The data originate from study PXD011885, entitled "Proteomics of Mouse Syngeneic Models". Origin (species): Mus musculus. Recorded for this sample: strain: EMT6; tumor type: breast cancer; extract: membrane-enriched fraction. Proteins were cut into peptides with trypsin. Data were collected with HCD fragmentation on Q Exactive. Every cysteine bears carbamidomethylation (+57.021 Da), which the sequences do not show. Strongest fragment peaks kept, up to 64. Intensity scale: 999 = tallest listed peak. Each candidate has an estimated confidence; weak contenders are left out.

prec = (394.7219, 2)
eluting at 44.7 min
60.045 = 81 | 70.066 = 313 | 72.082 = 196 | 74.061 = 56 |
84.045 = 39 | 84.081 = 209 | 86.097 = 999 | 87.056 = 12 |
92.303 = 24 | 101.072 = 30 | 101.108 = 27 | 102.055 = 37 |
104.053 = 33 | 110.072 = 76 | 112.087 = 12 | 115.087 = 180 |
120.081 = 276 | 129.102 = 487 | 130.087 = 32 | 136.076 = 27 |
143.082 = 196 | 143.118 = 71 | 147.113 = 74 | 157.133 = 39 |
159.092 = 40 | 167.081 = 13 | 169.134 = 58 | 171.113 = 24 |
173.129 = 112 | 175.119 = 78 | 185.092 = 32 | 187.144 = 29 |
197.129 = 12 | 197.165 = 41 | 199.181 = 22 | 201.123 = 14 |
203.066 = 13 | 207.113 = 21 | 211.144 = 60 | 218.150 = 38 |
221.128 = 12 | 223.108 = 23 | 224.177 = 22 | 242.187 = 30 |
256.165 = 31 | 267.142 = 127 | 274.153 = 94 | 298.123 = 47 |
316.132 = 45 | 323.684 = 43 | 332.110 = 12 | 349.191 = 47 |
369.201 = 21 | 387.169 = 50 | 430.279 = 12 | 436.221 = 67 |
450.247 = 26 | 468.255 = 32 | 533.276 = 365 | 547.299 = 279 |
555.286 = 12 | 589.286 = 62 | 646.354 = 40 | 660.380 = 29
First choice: AALPSMAK (0.99)
Mods: none | Molecular formula: C34H61N9O10S | Calculated monoisotopic mass: 787.4262 Da | Intensity explained: 64% | Backbone bonds with an ion: 6 of 7 | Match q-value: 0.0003 | Observed mass: 787.429 Da
Marked peaks:
  60.045 Imm-S
  70.066 Imm-P
  84.081 Imm-K-NH3
  86.097 Imm-L/I
  101.108 Imm-K
  104.053 Imm-M
  115.087 a2
  129.102 y1-H2O
  130.087 y1-NH3
  143.082 b2
  147.113 y1
  167.081 int PS-H2O
  185.092 int PS
  201.123 y2-NH3
  211.144 int LP
  218.150 y2
  256.165 b3
  267.142 y5^2
  298.123 int PSM-H2O
  316.132 int PSM
  323.684 y6^2
  349.191 y3
  387.169 int PSMA
  436.221 y4
  533.276 y5
  646.354 y6